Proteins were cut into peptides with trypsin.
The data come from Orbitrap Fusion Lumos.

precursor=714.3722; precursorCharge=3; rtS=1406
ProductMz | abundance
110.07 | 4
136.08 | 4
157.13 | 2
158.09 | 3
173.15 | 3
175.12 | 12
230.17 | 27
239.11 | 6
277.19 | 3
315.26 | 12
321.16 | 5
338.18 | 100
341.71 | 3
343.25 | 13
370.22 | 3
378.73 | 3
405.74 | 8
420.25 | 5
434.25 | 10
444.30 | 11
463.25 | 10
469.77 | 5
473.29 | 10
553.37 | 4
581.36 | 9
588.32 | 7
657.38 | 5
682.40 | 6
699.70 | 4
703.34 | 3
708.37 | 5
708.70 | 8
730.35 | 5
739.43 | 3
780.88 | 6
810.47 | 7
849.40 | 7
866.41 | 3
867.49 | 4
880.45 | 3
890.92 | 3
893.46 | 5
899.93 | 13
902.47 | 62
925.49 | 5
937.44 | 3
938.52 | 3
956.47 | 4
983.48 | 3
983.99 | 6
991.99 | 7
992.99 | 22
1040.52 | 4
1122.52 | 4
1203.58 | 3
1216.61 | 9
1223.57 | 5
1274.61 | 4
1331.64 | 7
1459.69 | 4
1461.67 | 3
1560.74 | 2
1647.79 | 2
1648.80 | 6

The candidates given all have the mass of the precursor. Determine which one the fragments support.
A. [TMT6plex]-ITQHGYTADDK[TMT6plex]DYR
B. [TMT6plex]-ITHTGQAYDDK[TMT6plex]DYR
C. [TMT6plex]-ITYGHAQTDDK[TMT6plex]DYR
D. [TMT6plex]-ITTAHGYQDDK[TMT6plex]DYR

B. Matched b and y fragment ions: 15 for A, 30 for B, 15 for C and 15 for D.

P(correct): 0.99
Explained peaks: y2 at 338.18, b12++ at 902.47, intact tag at 230.17, b1 at 343.25, y13++ at 899.93, y1 at 175.12, a1 at 315.26, b2 at 444.30, b6++ at 434.25, y5++ at 463.25, int DK[TMT6plex] at 473.29, b3 at 581.36, b9 at 1216.61, parent-NH3+++ at 708.70, y4++ at 405.74, y12++ at 849.40, b10 at 1331.64, y4 at 810.47, int DDK[TMT6plex] at 588.32, int TH at 239.11, y11++ at 780.88, b13++ at 983.99, b4 at 682.40, b7++ at 469.77, parent-H2O+++ at 708.37, y5 at 925.49, y2-NH3 at 321.16, b12-H2O++ at 893.46, y10++ at 730.35, Imm-H at 110.07, y10 at 1459.69, b6 at 867.49, a3 at 553.37, y8 at 1274.61, Imm-Y at 136.08, y6 at 1040.52, y7 at 1203.58, y13-H2O++ at 890.92, int DDK[TMT6plex]D at 703.34, b5 at 739.43, y1-NH3 at 158.09, b4++ at 341.71, b5++ at 370.22, b7 at 938.52, y11 at 1560.74